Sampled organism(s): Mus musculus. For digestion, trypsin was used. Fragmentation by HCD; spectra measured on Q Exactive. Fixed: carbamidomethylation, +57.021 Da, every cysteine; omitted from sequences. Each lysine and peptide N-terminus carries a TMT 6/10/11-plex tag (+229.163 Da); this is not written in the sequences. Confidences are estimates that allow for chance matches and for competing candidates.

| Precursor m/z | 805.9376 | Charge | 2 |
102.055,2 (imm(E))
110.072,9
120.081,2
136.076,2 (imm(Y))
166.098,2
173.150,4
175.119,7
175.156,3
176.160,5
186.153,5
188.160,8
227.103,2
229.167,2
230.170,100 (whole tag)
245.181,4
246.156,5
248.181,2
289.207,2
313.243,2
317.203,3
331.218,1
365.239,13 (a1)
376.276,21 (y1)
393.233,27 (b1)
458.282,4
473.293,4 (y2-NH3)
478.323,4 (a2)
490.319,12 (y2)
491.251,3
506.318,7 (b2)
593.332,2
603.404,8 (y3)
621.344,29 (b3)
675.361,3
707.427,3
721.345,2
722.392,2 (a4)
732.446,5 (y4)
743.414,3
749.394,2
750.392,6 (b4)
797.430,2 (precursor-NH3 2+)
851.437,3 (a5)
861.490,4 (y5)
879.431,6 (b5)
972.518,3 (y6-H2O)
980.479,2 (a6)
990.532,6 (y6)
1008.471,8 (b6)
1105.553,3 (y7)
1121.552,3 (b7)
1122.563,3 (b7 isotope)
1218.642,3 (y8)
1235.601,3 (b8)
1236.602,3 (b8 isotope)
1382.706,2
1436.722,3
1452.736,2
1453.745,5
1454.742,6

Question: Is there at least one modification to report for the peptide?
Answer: Yes. To be listed: deamidation on Q4.

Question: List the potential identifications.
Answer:
* YIDQ[Deamidated]EELNK [0.99]

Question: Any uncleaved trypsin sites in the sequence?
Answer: No.

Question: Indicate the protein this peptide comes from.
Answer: Heat shock protein HSP 90-alpha (Hsp90aa1, P07901), residues 285 to 293; it is shared, with other genes numbering 1.

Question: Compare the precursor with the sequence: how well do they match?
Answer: Calc. m/z 805.9375, error +0.1 ppm.

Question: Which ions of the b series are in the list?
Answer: b1, b2, b3, b4, b5, b6, b7 and b8.